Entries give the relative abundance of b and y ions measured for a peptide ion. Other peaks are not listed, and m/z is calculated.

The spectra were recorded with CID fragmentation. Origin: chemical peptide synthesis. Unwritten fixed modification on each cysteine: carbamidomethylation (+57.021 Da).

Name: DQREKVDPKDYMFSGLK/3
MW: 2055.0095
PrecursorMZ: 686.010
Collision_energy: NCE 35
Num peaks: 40
244.093 1 b2
260.197 1 y2
265.122 1 b4(2+)
276.163 1 y5(2+)
317.218 1 y3
329.169 1 b5(2+)
378.704 1 b6(2+)
400.194 1 b3
404.250 1 y4
423.215 1 y7(2+)
436.217 6 b7(2+)
480.728 1 y8(2+)
484.743 1 b8(2+)
529.237 1 b4
544.776 4 y9(2+)
548.791 2 b9(2+)
551.319 2 y5
593.302 100 y10(2+)
606.304 2 b10(2+)
650.816 2 y11(2+)
657.331 2 b5
682.359 1 y6
700.350 1 y12(2+)
756.400 15 b6
764.397 1 y13(2+)
826.891 1 b13(2+)
845.423 5 y7
870.406 2 b14(2+)
871.427 50 b7
898.917 3 b15(2+)
906.969 2 y15(2+)
955.459 5 b16(2+)
960.450 12 y8
968.480 1 b8
1088.544 1 y9
1096.575 1 b9
1185.597 4 y10
1211.601 1 b10
1300.624 1 y11
1399.693 1 y12

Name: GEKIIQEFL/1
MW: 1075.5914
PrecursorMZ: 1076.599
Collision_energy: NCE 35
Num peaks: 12
315.166 1 b3
408.213 5 y3
428.250 16 b4
536.271 4 y4
541.334 25 b5
649.356 7 y5
669.393 20 b6
762.440 6 y6
798.436 50 b7
890.535 20 y7
945.504 100 b8
1019.577 1 y8

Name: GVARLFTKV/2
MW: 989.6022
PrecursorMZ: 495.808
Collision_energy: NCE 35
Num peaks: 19
157.097 4 b2
228.134 2 b3
246.181 14 y2
249.163 1 b5(2+)
322.698 1 b6(2+)
347.229 11 y3
373.221 1 b7(2+)
382.245 5 y6(2+)
384.235 17 b4
417.763 7 y7(2+)
437.269 24 b8(2+)
467.298 14 y8(2+)
607.381 3 y5
644.388 53 b6
745.436 100 b7
763.482 5 y6
834.520 8 y7
873.531 11 b8
933.588 1 y8

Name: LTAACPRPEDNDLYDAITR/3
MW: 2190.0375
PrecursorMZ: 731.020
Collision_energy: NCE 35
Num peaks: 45
215.139 3 b2
276.167 2 y2
286.176 1 b3
288.161 1 y5(2+)
357.213 6 b4
369.693 1 y6(2+)
385.703 1 b7(2+)
389.251 2 y3
426.235 3 y7(2+)
434.229 1 b8(2+)
460.288 12 y4
483.748 1 y8(2+)
498.750 1 b9(2+)
517.244 11 b5
540.770 1 y9(2+)
556.264 3 b10(2+)
575.315 19 y5
598.283 1 y10(2+)
613.285 2 b11(2+)
614.297 2 b6
662.804 2 y11(2+)
670.799 10 b12(2+)
711.331 9 y12(2+)
727.341 1 b13(2+)
738.378 32 y6
770.398 3 b7
789.381 4 y13(2+)
808.872 9 b14(2+)
851.462 12 y7
866.386 8 b15(2+)
867.451 1 b8
901.904 2 b16(2+)
917.923 100 y15(2+)
958.446 2 b17(2+)
966.489 4 y8
996.493 1 b9
1008.970 1 b18(2+)
1080.532 4 y9
1111.520 1 b10
1195.559 1 y10
1225.563 1 b11
1324.602 1 y11
1340.590 1 b12
1421.654 1 y12
1453.674 1 b13

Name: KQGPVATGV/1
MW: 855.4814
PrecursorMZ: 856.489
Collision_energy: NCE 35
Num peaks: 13
257.161 2 b2
276.155 1 y3
314.182 1 b3
347.193 10 y4
411.235 3 b4
446.261 1 y5
510.303 29 b5
543.314 29 y6
581.341 66 b6
600.335 100 y7
682.388 83 b7
728.394 60 y8
739.410 34 b8

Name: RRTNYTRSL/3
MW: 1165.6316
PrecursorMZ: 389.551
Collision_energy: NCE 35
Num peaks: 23
132.102 4 y1
157.108 4 b2(2+)
188.121 1 y3(2+)
207.632 3 b3(2+)
219.134 7 y2
238.645 1 y4(2+)
264.654 8 b4(2+)
313.210 3 b2
320.177 8 y5(2+)
346.185 100 b5(2+)
375.235 57 y3
377.198 1 y6(2+)
396.709 9 b6(2+)
414.257 2 b3
427.722 2 y7(2+)
474.760 4 b7(2+)
476.283 39 y4
505.773 6 y8(2+)
518.276 1 b8(2+)
639.346 12 y5
753.389 3 y6
792.411 1 b6
854.437 3 y7

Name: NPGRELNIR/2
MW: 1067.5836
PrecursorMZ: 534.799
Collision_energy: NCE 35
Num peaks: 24
175.119 37 y1
212.103 5 b2
213.116 1 b4(2+)
258.169 1 y4(2+)
269.124 8 b3
288.203 14 y2
322.690 1 y5(2+)
334.180 7 b6(2+)
391.201 18 b7(2+)
400.741 19 y6(2+)
402.246 21 y3
425.226 16 b4
429.251 100 y7(2+)
447.743 10 b8(2+)
477.778 78 y8(2+)
515.330 80 y4
554.268 30 b5
644.373 53 y5
667.352 16 b6
781.395 42 b7
800.474 5 y6
857.495 2 y7
894.479 56 b8
954.548 3 y8

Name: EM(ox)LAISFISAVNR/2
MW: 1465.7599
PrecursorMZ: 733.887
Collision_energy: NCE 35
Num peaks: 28
277.085 3 b2
289.162 9 y2
330.195 1 y6(2+)
388.230 10 y3
390.169 4 b3
403.730 1 y7(2+)
447.246 1 y8(2+)
459.267 18 y4
461.206 9 b4
539.306 1 y10(2+)
546.299 48 y5
574.291 17 b5
595.848 2 y11(2+)
659.383 28 y6
661.323 6 b6
669.366 2 y12(2+)
806.452 26 y7
808.391 7 b7
893.484 100 y8
921.475 9 b8
1006.568 34 y9
1008.507 7 b9
1077.605 12 y10
1079.544 3 b10
1178.613 5 b11
1190.689 11 y11
1292.656 1 b12
1337.725 1 y12

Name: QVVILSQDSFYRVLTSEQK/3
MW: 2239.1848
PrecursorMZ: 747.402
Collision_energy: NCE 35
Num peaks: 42
228.134 1 b2
246.127 1 y4(2+)
275.171 2 y2
327.203 2 b3
353.193 1 y6(2+)
402.727 1 y7(2+)
404.214 1 y3
440.287 2 b4
480.777 2 y8(2+)
491.246 2 y4
553.371 1 b5
562.309 2 y9(2+)
592.294 5 y5
635.843 3 y10(2+)
640.403 1 b6
679.359 20 y11(2+)
705.378 4 y6
718.880 2 b12(2+)
736.873 8 y12(2+)
768.414 1 b13(2+)
768.461 1 b7
800.902 16 y13(2+)
804.446 2 y7
824.956 1 b14(2+)
844.418 100 y14(2+)
875.480 1 b15(2+)
883.488 1 b8
900.960 95 y15(2+)
957.502 45 y16(2+)
960.547 1 y8
970.520 1 b9
983.518 2 b17(2+)
1007.036 88 y17(2+)
1047.547 3 b18(2+)
1117.589 1 b10
1123.611 1 y9
1280.652 1 b11
1357.711 1 y11
1436.753 1 b12
1472.738 1 y12
1535.822 1 b13
1836.985 1 b16

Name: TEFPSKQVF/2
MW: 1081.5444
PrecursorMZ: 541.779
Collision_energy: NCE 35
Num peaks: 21
166.086 17 y1
231.098 62 b2
261.158 1 y4(2+)
265.155 8 y2
353.200 3 y6(2+)
378.166 49 b3
393.213 3 y3
409.706 6 b7(2+)
426.734 64 y7(2+)
459.240 77 b8(2+)
475.219 2 b4
491.256 1 y8(2+)
521.308 3 y4
562.251 1 b5
608.340 4 y5
690.346 5 b6
705.393 100 y6
818.404 24 b7
852.461 77 y7
917.473 69 b8
981.504 1 y8